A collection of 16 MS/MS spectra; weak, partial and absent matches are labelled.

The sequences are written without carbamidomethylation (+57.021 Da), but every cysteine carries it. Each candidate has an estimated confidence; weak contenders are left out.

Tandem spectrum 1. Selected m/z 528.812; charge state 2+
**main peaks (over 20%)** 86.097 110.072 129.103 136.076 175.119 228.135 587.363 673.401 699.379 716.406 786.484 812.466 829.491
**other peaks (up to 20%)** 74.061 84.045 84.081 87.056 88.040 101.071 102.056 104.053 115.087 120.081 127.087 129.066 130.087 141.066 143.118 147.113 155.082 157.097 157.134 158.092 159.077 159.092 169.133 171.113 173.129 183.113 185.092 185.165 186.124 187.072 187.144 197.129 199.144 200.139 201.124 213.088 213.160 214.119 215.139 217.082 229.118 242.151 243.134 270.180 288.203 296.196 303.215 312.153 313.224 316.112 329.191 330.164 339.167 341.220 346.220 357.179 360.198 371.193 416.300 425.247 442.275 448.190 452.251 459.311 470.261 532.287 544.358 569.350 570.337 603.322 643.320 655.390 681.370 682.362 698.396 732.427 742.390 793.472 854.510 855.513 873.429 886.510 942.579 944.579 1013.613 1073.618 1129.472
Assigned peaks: 175.119 (y1); 532.287 (y5); 603.322 (y6); 716.406 (y7); 829.491 (y8); 886.510 (y9); 171.113 (b2); 228.135 (b3); 341.220 (b4); 158.092 (y1-NH3); 698.396 (y7-H2O); 699.379 (y7-NH3); 812.466 (y8-NH3); 143.118 (a2); 200.139 (a3); 313.224 (a4); 129.103 (internal GV-CO); 157.097 (internal GV); 86.097 (imm. L/I); 87.056 (imm. N)
Peptide call: GLGLIANSGVR, very strong, 99%

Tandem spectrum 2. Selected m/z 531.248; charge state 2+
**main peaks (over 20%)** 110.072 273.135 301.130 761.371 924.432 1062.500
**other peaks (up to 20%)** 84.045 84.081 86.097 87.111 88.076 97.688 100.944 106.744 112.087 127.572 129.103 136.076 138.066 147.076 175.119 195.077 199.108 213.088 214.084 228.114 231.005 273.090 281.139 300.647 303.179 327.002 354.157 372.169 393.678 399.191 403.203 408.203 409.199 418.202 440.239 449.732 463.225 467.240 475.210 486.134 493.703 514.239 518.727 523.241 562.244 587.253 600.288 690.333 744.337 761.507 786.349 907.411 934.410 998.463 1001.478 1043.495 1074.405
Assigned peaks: 175.119 (y1); 303.179 (y2); 440.239 (y3); 690.333 (y5); 761.371 (y6); 924.432 (y7); 301.130 (b2); 372.169 (b3); 907.411 (y7-NH3); 354.157 (b3-H2O); 273.135 (a2); 84.045 (imm. Q-NH3); 110.072 (imm. H); 112.087 (imm. R-NH3); 136.076 (imm. Y)
Peptide call: HYASYHQR, very strong, 99%

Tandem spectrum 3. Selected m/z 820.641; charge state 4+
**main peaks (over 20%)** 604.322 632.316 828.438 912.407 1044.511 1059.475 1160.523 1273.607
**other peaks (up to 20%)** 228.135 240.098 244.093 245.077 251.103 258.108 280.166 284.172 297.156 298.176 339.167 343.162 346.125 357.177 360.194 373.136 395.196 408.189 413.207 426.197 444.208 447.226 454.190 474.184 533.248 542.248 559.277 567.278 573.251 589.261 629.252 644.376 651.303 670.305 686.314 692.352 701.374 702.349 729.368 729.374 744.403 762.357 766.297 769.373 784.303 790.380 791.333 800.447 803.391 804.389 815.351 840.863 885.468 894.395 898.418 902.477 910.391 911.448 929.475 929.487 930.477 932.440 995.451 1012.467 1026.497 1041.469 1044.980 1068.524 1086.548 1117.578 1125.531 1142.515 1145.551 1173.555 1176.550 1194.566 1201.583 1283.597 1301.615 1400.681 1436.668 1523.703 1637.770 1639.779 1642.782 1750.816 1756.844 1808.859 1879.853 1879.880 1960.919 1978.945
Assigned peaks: 284.172 (y2); 686.314 (y6); 815.351 (y7); 912.407 (y8); 1059.475 (y9); 1160.523 (y10); 1273.607 (y11); 1436.668 (y12); 1523.703 (y13); 762.357 (y13++); 1750.816 (y15); 1879.880 (y16); 1978.945 (y17); 533.248 (b4); 632.316 (b5); 729.368 (b6); 828.438 (b7); 929.487 (b8); 1044.511 (b9); 1173.555 (b10); 1301.615 (b11); 1400.681 (b12); 1756.844 (b15); 894.395 (y8-H2O); 1041.469 (y9-H2O); 1142.515 (y10-H2O); 1960.919 (y17-H2O); 1026.497 (b9-H2O); 1283.597 (b11-H2O); 604.322 (a5); 701.374 (a6); 800.447 (a7); 228.135 (internal QV); 240.098 (internal EQ-H2O); 244.093 (internal EN); 245.077 (internal DE); 251.103 (internal SY); 258.108 (internal EQ); 280.166 (internal PVT-H2O); 298.176 (internal PVT); 339.167 (internal EQV-H2O); 343.162 (internal VEN); 346.125 (internal TDE); 357.177 (internal EQV); 373.136 (internal DEQ); 413.207 (internal PVTD); 444.208 (internal ENLS); 474.184 (internal TDEQ); 542.248 (internal PVTDE); 670.305 (internal PVTDEQ)
Peptide call: DRFNVPVTDEQVENLSYITFPEGSEEHK, very strong, 98%

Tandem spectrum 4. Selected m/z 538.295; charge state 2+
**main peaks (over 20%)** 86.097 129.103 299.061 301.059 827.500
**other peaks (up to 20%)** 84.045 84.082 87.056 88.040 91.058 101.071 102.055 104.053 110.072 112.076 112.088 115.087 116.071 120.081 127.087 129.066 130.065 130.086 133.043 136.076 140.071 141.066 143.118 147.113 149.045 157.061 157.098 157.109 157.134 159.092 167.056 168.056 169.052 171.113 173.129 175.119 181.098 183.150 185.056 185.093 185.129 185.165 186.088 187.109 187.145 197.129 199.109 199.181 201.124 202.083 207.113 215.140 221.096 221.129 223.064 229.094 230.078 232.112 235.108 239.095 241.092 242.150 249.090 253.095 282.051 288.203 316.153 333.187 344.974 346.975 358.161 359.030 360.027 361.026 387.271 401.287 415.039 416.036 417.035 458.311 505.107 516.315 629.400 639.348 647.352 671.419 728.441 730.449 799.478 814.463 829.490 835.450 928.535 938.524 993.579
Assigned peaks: 175.119 (y1); 288.203 (y2); 401.287 (y3); 516.315 (y4); 629.400 (y5); 730.449 (y6); 827.500 (y7); 249.090 (b2); 157.109 (y1-H2O); 185.093 (b2-CH4SO); 221.096 (a2); 86.097 (imm. L/I); 88.040 (imm. D); 104.053 (imm. M); 112.088 (imm. R-NH3)
Peptide call: M[Oxidation]TPTIDLLR, very strong, 99%

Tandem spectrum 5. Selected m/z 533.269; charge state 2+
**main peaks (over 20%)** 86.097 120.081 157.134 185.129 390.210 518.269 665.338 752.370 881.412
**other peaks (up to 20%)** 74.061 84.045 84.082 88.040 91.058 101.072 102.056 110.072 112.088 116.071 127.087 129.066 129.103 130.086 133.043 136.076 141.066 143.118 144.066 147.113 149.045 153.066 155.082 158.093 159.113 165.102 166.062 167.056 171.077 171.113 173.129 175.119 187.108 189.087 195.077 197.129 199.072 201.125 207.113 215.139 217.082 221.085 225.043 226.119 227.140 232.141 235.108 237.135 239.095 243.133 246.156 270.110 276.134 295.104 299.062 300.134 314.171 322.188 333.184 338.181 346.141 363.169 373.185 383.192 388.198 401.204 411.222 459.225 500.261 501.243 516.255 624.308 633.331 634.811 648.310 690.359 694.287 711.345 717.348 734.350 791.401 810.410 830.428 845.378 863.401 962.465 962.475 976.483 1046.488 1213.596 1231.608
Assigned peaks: 175.119 (y1); 232.141 (y2); 390.210 (y4); 518.269 (y5); 665.338 (y6); 752.370 (y7); 881.412 (y8); 185.129 (b2); 314.171 (b3); 401.204 (b4); 158.093 (y1-NH3); 373.185 (y4-NH3); 500.261 (y5-H2O); 501.243 (y5-NH3); 648.310 (y6-NH3); 863.401 (y8-H2O); 976.483 (y9-H2O); 383.192 (b4-H2O); 157.134 (a2); 189.087 (internal ES-CO); 199.072 (internal ES-H2O); 207.113 (internal SF-CO); 215.139 (internal LE-CO); 217.082 (internal ES); 235.108 (internal SF); 243.133 (internal LE); 276.134 (internal FQ); 363.169 (internal SFQ); 74.061 (imm. T); 84.045 (imm. E-H2O); 86.097 (imm. L/I); 101.072 (imm. Q); 102.056 (imm. E); 112.088 (imm. R-NH3); 120.081 (imm. F)
Peptide call: ALESFQGTGR, very strong, 99%

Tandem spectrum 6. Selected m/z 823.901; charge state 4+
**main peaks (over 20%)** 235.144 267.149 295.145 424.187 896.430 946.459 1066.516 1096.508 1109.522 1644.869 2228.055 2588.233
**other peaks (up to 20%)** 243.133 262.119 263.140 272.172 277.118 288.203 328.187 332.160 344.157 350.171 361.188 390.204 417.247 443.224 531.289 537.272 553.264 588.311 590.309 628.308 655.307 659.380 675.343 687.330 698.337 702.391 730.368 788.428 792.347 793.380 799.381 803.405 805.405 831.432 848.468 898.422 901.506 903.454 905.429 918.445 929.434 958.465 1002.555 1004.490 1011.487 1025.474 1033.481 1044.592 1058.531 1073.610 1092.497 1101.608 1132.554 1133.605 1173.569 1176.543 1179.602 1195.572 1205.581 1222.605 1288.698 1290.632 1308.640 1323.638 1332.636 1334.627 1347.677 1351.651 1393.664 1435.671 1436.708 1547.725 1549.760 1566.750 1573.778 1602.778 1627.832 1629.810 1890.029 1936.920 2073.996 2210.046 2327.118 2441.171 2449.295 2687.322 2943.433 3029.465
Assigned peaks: 698.337 (y5); 799.381 (y6); 896.430 (y7); 1025.474 (y8); 1096.508 (y9); 1195.572 (y10); 1323.638 (y11); 1436.708 (y12); 1573.778 (y13); 1936.920 (y16); 2073.996 (y17); 2228.055 (y19); 2327.118 (y20); 2441.171 (y21); 2588.233 (y22); 2687.322 (y23); 2943.433 (y26); 263.140 (b2); 350.171 (b3); 2210.046 (y19-H2O); 332.160 (b3-H2O); 1332.636 (b25-H2O++); 235.144 (a2); 344.157 (internal SAGQ); 361.188 (internal VFN)
Peptide call: VYSAGQVFNVPGHSEFHLQVAEPTSYLCR, very strong, 99%

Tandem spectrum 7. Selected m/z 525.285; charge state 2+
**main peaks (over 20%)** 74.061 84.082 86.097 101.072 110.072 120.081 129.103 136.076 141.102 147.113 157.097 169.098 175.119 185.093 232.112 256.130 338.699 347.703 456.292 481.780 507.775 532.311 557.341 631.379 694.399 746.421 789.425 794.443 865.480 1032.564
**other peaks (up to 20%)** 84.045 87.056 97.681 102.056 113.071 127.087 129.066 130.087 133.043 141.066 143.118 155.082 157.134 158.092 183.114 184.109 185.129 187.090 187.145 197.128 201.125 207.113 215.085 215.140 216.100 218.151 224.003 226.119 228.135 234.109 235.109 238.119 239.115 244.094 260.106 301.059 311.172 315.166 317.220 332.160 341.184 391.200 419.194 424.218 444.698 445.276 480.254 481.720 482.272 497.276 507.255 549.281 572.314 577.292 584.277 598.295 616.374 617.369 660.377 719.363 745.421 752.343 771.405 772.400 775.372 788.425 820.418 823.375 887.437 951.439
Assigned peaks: 147.113 (y1); 218.151 (y2); 317.220 (y3); 445.276 (y4); 532.311 (y5); 631.379 (y6); 794.443 (y7); 865.480 (y8); 185.093 (b2); 256.130 (b3); 419.194 (b4); 129.103 (y1-H2O); 130.087 (y1-NH3); 201.125 (y2-NH3); 238.119 (b3-H2O); 157.097 (a2); 228.135 (a3); 391.200 (a4); 315.166 (internal VSQ); 332.160 (internal PAY); 84.045 (imm. Q-NH3); 84.082 (imm. K-NH3); 101.072 (imm. Q); 136.076 (imm. Y)
Peptide call: SPAYVSQVAK, very strong, 99%

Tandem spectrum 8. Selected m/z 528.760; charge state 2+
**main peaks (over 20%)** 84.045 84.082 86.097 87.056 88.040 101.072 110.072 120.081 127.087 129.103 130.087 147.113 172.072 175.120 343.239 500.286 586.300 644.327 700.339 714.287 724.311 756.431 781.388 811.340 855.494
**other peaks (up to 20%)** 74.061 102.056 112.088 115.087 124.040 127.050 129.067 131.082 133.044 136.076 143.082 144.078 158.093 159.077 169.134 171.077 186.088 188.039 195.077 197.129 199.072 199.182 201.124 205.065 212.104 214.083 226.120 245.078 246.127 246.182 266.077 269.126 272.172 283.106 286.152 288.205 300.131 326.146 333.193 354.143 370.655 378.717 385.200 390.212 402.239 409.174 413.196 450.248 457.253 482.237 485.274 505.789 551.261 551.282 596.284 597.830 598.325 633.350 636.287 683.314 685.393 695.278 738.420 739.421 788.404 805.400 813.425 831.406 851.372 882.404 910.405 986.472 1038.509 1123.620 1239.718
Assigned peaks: 175.120 (y1); 288.205 (y2); 781.388 (y6); 882.404 (b7); 158.093 (y1-NH3); 101.072 (a1); 84.045 (imm. E-H2O); 86.097 (imm. L/I); 87.056 (imm. N); 102.056 (imm. E); 112.088 (imm. R-NH3); 120.081 (imm. F); 136.076 (imm. Y)
Peptide call: QFENSYLR, moderate, 80%; or another sequence or form, very weak, 20%

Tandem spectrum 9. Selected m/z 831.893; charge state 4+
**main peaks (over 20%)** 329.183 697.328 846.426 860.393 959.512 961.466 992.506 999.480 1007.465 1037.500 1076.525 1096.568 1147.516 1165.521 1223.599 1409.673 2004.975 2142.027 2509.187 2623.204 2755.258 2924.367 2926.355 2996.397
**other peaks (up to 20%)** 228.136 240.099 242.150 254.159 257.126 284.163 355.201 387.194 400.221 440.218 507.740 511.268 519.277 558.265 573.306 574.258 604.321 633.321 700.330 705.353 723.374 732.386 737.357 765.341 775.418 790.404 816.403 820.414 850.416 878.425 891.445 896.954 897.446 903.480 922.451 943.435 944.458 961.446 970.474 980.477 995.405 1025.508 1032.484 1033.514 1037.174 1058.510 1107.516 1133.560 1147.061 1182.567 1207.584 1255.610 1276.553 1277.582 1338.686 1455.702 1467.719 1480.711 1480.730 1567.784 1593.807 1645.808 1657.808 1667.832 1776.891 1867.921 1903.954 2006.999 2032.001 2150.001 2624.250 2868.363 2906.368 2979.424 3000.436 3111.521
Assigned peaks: 604.321 (y5); 820.414 (y7); 891.445 (y8); 1076.525 (y10); 1223.599 (y11); 1409.673 (y12); 705.353 (y12++); 1480.711 (y13); 1593.807 (y14); 896.954 (y16++); 1147.061 (y20++); 1182.567 (y21++); 254.159 (b2); 511.268 (b5); 697.328 (b7); 860.393 (b8); 961.446 (b9); 1032.484 (b10); 1147.516 (b11); 574.258 (b11++); 1276.553 (b12); 944.458 (y9-H2O); 1058.510 (y10-H2O); 1903.954 (y17-NH3); 2032.001 (y18-NH3); 2926.355 (y26-NH3); 2996.397 (y27-H2O); 943.435 (b9-H2O); 507.740 (b10-H2O++); 257.126 (internal NAA); 329.183 (internal AEK)
Peptide call: RPGAEADYTADEQQQALAWFNAASEAEKEK, very strong, 99%

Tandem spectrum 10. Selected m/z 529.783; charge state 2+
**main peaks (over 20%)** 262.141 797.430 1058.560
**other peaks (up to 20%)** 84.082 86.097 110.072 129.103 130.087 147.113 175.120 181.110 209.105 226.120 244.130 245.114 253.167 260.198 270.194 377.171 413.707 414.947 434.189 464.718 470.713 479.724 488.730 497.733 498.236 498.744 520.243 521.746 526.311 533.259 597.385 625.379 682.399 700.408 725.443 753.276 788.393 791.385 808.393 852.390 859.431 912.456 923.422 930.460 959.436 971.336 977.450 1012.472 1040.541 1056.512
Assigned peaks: 147.113 (y1); 262.141 (y2); 377.171 (y3); 434.189 (y4); 533.259 (y5); 270.194 (b2); 526.311 (b4); 625.379 (b5); 682.399 (b6); 797.430 (b7); 912.456 (b8); 129.103 (y1-H2O); 130.087 (y1-NH3); 244.130 (y2-H2O); 245.114 (y2-NH3); 253.167 (b2-NH3); 597.385 (a5); 1058.560 (parent); 84.082 (imm. K-NH3); 86.097 (imm. L/I)
Peptide call: IRQQVGDDK, very strong, 99%

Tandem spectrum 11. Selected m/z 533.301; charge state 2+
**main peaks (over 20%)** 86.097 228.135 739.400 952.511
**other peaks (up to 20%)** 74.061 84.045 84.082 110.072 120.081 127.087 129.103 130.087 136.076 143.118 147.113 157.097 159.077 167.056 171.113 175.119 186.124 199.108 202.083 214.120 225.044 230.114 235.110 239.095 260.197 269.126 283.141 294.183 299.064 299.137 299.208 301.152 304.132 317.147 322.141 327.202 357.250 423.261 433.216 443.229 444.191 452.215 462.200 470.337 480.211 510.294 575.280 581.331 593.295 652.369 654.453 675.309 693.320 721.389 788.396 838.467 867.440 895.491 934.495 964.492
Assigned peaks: 147.113 (y1); 260.197 (y2); 423.261 (y3); 838.467 (y8); 952.511 (y9); 228.135 (b2); 129.103 (y1-H2O); 130.087 (y1-NH3); 934.495 (y9-H2O); 788.396 (b8-H2O); 214.120 (internal AAA); 235.110 (internal AY); 299.137 (internal NTT-H2O); 317.147 (internal NTT); 74.061 (imm. T); 84.082 (imm. K-NH3); 86.097 (imm. L/I); 136.076 (imm. Y)
Peptide call: LNTTAAAYIK, very strong, 99%

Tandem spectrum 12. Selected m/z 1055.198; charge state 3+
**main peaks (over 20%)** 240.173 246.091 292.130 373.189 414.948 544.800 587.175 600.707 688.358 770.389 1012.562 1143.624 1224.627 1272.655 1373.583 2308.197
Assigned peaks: 1143.624 (y11); 1272.655 (y12); 246.091 (b2); 373.189 (internal PFQ)
Peptide call: MNVPFQLADSNLDSVFLEESFAAGLHALK, weak, 60%; or another sequence or form, weak, 40%

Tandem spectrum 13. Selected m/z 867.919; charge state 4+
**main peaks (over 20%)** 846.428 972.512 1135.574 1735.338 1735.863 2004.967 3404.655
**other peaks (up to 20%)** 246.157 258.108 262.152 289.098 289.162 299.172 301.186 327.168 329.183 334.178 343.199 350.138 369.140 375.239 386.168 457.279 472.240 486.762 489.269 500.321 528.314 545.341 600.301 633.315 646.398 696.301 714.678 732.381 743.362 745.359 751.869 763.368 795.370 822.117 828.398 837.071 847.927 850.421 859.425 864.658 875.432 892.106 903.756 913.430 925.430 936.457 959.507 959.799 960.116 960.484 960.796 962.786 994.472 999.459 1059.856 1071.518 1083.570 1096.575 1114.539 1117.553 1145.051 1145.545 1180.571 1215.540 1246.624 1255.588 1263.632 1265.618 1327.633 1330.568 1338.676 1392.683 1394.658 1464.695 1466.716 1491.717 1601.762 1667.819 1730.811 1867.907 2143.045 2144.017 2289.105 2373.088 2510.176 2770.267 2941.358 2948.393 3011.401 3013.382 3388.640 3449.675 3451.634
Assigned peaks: 289.162 (y2); 633.315 (y5); 732.381 (y6); 846.428 (y7); 959.507 (y8); 1096.575 (y9); 1338.676 (y12); 1667.819 (y15); 1867.907 (y17); 2004.967 (y18); 1071.518 (y19++); 714.678 (y19+++); 2289.105 (y20); 1145.051 (y20++); 837.071 (y22+++); 2941.358 (y26); 457.279 (b4); 528.314 (b5); 960.484 (b9); 1180.571 (b11); 1327.633 (b12); 1464.695 (b13); 1601.762 (b14); 1730.811 (b15); 2373.088 (b22); 2510.176 (b23); 1255.588 (b23++); 994.472 (y18-NH3++); 2948.393 (y27-CH4SO); 327.168 (b3-NH3); 472.240 (b9-NH3++); 1263.632 (b12-CH4SO); 1466.716 (b27-H2O++); 500.321 (a5); 299.172 (internal NLA); 329.183 (internal TNL); 1145.545 (y20++ isotope)
Peptide call: KTNLAGLM[Oxidation]DGYFHHEASIEGGQHLNVNVMNR, very strong, 99%

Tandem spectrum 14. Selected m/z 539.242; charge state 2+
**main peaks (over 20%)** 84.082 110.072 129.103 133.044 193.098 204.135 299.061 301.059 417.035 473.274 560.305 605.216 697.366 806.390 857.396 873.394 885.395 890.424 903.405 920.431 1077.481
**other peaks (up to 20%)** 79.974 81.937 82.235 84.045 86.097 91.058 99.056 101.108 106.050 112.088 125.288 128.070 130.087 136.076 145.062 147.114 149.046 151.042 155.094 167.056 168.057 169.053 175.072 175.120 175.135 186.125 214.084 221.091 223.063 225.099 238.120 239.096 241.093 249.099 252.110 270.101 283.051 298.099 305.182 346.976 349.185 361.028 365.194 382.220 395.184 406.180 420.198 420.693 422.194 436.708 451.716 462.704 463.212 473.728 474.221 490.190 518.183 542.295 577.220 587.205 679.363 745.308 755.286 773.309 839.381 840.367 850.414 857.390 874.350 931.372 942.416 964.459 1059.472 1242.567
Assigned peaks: 147.114 (y1); 204.135 (y2); 305.182 (y3); 473.274 (y5); 560.305 (y6); 697.366 (y7); 349.185 (y7++); 857.396 (y8); 221.091 (b2); 518.183 (b4); 605.216 (b5); 773.309 (b7); 874.350 (b8); 931.372 (b9); 129.103 (y1-H2O); 130.087 (y1-NH3); 186.125 (y2-H2O); 542.295 (y6-H2O); 839.381 (y8-H2O); 840.367 (y8-NH3); 420.198 (y8-H2O++); 420.693 (y8-NH3++); 587.205 (b5-H2O); 193.098 (a2); 490.190 (a4); 577.220 (a5); 745.308 (a7); 1077.481 (parent); 84.082 (imm. K-NH3); 101.108 (imm. K); 110.072 (imm. H); 133.044 (imm. C(cam)); 136.076 (imm. Y)
Peptide call: GYCHSPATGK, very strong, 99%

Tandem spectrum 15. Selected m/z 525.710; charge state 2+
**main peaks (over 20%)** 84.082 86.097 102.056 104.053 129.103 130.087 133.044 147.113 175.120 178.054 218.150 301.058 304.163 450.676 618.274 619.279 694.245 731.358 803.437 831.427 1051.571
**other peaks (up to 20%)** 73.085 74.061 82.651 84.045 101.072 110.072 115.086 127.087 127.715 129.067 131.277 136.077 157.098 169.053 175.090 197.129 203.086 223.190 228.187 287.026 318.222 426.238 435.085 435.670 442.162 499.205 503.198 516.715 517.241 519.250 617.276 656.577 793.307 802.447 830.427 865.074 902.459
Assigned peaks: 175.120 (y1); 304.163 (y2); 694.245 (y5); 793.307 (y6); 499.205 (b4-H2O); 101.072 (a1); 516.715 (parent-H2O++); 84.045 (imm. E-H2O); 102.056 (imm. E); 133.044 (imm. C(cam))
Peptide call: QEVCDDER, strong, 90%

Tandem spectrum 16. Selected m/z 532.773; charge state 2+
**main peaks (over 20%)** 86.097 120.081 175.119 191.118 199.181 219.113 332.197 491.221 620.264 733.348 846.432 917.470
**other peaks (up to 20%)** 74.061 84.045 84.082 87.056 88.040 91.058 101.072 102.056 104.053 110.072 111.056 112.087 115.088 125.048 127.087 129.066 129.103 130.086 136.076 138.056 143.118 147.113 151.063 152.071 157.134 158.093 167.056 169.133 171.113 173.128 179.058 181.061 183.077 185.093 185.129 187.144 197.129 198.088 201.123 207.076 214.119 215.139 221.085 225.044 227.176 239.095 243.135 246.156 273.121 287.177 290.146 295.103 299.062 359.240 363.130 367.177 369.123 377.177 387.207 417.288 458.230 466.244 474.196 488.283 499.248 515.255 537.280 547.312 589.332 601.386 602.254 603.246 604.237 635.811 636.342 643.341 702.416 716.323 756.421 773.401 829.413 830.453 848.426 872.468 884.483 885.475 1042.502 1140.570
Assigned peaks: 175.119 (y1); 290.146 (y2); 377.177 (y3); 491.221 (y4); 620.264 (y5); 733.348 (y6); 367.177 (y6++); 846.432 (y7); 917.470 (y8); 219.113 (b2); 332.197 (b3); 158.093 (y1-NH3); 273.121 (y2-NH3); 474.196 (y4-NH3); 602.254 (y5-H2O); 716.323 (y6-NH3); 829.413 (y7-NH3); 191.118 (a2); 157.134 (internal AL-CO); 185.129 (internal AL); 199.181 (internal LI-CO); 215.139 (internal IE-CO); 227.176 (internal LI); 243.135 (internal IE); 84.045 (imm. E-H2O); 86.097 (imm. L/I); 87.056 (imm. N); 88.040 (imm. D); 102.056 (imm. E); 112.087 (imm. R-NH3); 120.081 (imm. F)
Peptide call: FALIENSDR, very strong, 99%

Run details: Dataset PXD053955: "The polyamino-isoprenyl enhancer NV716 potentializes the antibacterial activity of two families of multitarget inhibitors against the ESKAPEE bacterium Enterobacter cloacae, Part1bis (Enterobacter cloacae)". Species of origin: Enterobacter cloacae. Protease for the digest: trypsin. Recorded on Q Exactive Plus. Peaks come from MaxQuant's processed lists, in which most multiply charged fragments are given as 1+.